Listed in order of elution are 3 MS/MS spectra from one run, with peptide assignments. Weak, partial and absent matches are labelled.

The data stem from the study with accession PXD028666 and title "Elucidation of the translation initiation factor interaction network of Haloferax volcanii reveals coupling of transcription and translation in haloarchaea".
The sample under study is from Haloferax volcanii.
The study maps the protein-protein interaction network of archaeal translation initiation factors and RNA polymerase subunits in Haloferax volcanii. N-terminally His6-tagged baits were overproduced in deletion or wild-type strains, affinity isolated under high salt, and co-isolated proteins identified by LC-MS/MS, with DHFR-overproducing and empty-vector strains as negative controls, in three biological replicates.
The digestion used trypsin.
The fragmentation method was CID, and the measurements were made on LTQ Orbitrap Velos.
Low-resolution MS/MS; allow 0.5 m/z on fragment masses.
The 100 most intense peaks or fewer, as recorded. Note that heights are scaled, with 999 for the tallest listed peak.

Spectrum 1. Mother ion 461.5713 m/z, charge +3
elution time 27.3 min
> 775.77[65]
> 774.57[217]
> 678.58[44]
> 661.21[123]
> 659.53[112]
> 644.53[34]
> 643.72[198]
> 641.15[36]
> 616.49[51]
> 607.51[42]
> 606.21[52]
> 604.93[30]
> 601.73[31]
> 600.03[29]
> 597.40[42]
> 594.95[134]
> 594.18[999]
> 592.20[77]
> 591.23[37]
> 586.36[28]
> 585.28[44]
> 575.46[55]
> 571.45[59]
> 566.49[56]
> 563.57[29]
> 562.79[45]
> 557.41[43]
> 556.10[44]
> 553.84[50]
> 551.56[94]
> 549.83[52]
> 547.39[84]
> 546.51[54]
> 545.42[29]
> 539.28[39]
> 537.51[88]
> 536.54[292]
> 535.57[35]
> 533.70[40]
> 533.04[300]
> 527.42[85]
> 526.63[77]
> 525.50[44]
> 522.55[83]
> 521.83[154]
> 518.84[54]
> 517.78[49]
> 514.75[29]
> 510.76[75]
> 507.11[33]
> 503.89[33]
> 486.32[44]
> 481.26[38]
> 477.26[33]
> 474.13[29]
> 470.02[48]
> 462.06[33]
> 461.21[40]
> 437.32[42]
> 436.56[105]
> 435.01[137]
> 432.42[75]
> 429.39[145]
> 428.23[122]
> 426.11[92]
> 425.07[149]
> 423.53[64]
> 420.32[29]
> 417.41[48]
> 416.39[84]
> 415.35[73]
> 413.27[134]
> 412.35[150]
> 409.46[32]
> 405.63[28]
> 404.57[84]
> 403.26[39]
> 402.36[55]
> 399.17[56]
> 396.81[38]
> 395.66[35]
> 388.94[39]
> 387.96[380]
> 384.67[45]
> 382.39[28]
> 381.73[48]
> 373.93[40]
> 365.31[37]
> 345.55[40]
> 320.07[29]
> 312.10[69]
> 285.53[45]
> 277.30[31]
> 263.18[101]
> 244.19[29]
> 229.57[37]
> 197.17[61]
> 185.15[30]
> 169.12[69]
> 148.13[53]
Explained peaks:
197.17,b2
312.10,b3
429.39,y12+++
527.42,y10-H2O++ or y5-H2O
536.54,y10++
539.28,b5
547.39,b11++
594.18,y11++
643.72,y12++
Ranked matches:
#1 PVDARVEASPADR | confident, 99%
Mods: none; Matched intensity: 25%; Backbone bonds with an ion: 5 of 12; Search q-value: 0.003; Observed mass: 1381.692 Da

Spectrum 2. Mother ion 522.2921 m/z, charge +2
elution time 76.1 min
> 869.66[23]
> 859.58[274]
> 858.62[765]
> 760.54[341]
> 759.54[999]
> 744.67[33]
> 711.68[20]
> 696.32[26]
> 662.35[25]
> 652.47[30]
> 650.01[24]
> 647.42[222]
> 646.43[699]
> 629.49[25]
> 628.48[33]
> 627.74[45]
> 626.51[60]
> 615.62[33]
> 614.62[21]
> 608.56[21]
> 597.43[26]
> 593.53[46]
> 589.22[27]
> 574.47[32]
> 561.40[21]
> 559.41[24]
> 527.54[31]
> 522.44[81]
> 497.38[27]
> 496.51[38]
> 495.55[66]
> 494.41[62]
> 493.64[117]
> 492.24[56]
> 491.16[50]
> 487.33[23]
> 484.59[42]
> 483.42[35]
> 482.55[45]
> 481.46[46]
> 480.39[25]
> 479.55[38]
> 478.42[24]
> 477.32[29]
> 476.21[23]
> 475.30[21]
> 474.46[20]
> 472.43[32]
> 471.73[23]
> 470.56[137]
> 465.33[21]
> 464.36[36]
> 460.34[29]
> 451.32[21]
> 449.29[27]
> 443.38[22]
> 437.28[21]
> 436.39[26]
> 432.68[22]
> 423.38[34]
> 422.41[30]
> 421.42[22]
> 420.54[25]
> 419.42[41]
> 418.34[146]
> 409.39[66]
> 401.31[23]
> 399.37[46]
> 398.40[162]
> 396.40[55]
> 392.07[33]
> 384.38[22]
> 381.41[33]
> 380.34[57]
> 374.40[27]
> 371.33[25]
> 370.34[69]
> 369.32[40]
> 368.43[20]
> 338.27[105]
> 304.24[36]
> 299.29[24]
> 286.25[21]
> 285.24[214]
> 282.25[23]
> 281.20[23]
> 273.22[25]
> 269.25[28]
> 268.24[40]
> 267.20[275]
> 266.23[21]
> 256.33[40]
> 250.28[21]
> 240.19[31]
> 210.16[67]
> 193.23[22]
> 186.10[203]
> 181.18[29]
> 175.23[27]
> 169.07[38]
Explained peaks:
175.23,y1
186.10,b2
267.20,b3-H2O
285.24,b3
304.24,y2
398.40,b4
399.37,b4 isotope
401.31,y3-NH3
418.34,y3
419.42,y3 isotope
626.51,b6
646.43,y5
647.42,y5 isotope
759.54,y6
760.54,y6 isotope
858.62,y7
859.58,y7 isotope
869.66,b8
Ranked matches:
#1 GKVLEVNER | fairly confident, 90%
Mods: none; Matched intensity: 61%; Backbone bonds with an ion: 6 of 8; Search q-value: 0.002; Observed mass: 1042.570 Da

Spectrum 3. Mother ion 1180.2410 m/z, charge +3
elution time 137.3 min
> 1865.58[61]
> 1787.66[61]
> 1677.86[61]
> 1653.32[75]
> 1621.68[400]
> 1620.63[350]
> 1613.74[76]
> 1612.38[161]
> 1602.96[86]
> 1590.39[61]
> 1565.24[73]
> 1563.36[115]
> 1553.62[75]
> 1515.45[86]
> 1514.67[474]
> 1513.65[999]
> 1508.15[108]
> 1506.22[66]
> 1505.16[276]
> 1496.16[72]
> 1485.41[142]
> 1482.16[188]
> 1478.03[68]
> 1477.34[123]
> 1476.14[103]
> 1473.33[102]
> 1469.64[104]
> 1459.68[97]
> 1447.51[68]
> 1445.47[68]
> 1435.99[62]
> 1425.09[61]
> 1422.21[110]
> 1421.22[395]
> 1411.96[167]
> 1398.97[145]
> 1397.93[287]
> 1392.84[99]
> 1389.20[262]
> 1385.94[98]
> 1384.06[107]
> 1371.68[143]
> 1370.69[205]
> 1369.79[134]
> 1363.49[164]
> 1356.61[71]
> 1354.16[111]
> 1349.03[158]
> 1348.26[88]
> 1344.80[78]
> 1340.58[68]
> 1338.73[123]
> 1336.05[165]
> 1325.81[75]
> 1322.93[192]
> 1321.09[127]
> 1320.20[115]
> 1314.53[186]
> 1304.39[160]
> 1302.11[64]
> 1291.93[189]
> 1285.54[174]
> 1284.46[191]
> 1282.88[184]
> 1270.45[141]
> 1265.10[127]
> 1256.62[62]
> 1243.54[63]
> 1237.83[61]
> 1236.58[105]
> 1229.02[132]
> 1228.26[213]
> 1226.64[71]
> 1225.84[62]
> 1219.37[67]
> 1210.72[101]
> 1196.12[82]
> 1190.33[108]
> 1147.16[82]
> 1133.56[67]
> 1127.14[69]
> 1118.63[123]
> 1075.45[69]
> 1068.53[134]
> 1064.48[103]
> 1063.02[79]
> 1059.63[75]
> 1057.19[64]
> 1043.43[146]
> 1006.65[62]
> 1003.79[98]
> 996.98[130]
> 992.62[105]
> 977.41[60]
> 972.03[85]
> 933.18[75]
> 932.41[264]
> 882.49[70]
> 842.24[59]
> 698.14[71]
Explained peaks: none made
Ranked matches: unidentified
Observed mass: 3537.701 Da